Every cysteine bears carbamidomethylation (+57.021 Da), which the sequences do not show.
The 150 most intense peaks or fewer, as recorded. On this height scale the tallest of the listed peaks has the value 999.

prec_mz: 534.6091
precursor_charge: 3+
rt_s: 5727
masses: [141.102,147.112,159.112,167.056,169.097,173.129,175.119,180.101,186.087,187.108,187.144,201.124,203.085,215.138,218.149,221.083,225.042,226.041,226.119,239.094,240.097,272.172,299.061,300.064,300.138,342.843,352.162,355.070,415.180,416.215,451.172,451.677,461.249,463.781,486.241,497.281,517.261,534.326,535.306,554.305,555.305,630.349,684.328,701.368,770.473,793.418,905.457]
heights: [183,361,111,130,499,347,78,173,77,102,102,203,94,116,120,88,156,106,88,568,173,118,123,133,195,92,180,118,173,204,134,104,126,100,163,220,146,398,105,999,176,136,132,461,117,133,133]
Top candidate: SILM[Oxidation]PGGGTAFGPQPR
Estimated probability: 90%
Formula: C70H112N20O21S; Monoisotopic mass: 1600.8032 Da; Explained intensity: 30%; Cleavages seen: 7 of 15; Protein: Large ribosomal subunit protein uL4 (rplD, P61061); Protein's organism: Bdellovibrio bacteriovorus
Peaks accounted for: a2 at 173.129; y1 at 175.119; b2 at 201.124; y2 at 272.172; b4 at 461.249; y4 at 497.281; y5 at 554.305; y5 isotope at 555.305; y6 at 701.368

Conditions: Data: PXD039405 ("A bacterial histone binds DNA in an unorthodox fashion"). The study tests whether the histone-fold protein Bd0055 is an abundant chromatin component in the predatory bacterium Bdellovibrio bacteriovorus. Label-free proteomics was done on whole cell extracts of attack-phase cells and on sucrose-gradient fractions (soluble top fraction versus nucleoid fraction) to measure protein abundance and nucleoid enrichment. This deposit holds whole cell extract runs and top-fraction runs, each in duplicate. Conditions of this sample: organism: Bdellovibrio bacteriovorus; material: cells; extract: whole cell extract; method: Q Exactive, HCD, 120 min gradient. The enzyme used for digestion was trypsin. Dissociation method: HCD.